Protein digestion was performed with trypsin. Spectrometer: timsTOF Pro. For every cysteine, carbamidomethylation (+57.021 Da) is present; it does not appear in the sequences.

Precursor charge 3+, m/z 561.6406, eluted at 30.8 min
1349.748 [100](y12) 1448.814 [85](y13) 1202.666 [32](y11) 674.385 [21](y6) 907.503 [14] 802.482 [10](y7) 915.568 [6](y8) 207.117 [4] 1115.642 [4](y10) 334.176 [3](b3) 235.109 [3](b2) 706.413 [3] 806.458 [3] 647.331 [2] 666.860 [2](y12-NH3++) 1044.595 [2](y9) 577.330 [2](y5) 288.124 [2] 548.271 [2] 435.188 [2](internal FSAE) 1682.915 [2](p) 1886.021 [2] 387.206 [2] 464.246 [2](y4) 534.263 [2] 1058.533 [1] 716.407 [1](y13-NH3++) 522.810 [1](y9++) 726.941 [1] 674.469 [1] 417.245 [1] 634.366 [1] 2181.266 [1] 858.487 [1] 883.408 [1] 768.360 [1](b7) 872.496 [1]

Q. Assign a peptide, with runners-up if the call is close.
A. SFVFSAELKPLSTTR [99%]

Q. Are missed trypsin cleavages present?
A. Count: 0.